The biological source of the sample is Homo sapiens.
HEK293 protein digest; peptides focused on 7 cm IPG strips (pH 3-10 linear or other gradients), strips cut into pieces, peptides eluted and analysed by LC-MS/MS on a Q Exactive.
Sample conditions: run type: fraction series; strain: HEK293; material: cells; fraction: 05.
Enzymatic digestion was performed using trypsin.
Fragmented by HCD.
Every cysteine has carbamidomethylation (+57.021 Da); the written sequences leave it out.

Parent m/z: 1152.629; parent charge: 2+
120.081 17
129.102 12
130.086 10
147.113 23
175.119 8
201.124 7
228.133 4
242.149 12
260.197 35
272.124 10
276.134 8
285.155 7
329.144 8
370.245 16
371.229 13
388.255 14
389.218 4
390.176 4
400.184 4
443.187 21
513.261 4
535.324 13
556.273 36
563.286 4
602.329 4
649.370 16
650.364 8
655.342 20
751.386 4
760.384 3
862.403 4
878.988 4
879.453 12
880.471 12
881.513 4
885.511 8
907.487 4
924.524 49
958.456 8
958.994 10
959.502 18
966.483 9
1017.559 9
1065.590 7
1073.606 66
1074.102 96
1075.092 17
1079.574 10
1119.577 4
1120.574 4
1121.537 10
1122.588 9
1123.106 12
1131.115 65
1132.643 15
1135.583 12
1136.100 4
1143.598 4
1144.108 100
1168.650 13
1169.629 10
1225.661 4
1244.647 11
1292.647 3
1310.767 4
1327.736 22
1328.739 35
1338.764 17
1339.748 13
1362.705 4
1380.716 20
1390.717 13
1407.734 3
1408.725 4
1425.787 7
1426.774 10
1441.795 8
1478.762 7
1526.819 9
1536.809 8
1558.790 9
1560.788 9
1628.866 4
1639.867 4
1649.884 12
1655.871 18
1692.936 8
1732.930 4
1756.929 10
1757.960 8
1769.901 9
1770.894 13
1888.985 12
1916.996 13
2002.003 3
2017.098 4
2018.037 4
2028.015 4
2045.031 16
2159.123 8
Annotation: 147.113 -> y1+ +K, 260.197 -> y2+ +I, 388.255 -> y3+ +Q, 535.324 -> y4+ +F, 649.370 -> y5+ +N, 879.453 -> y7+ +TE, 966.483 -> y8+ +S, 1079.574 -> y9+ +L, 1380.716 -> y12+ +PFG, 1536.809 -> y13+ +R, 1649.884 -> y14+ +L, 1073.606 -> y19++, 272.124 -> b2+ +(+43.01)-DL, 329.144 -> b3+ +G, 443.187 -> b4+ +N, 556.273 -> b5+ +L, 655.342 -> b6+ +V, 924.524 -> b8+ +LR, 1168.650 -> b10+ +PF, 1225.661 -> b11+ +G, 1338.764 -> b12+ +L, 1425.787 -> b13+ +S, 1526.819 -> b14+ +T, 1655.871 -> b15+ +E, 1769.901 -> b16+ +N, 1916.996 -> b17+ +F, 958.994 -> b17++, 2045.031 -> b18+ +Q, 129.102 -> y1-H2O+, 130.086 -> y1-NH3+, 370.245 -> y3-H2O+, 371.229 -> y3-NH3+, 760.384 -> y6-H2O+, 1119.577 -> y10-NH3+, 1362.705 -> y12-H2O+, 751.386 -> b7-NH3+, 907.487 -> b8-NH3+, 2028.015 -> b18-NH3+, 1888.985 -> a17+, 1143.598 -> prec-H2O++, 1144.108 -> prec-NH3++, 201.124 -> internal LS, 228.133 -> internal NL, 242.149 -> internal QI, 276.134 -> internal FQ, 285.155 -> internal LGN, 389.218 -> internal FQI, 390.176 -> internal NFQ, 120.081 -> Imm-F, 959.502 -> b17++ M+1, 1074.102 -> y19++ M+1, 1120.574 -> y10-NH3+ M+1, 1770.894 -> b16+ M+1
Proposed sequence: (+43.01)-DLGNLVLRPFGLSTENFQIK
Confidence: highly likely, 90%
Calculated mass: 2303.2274 Da | Matched intensity: 66% | Taxon: Homo sapiens | Order not shown by the fragments: P9-F10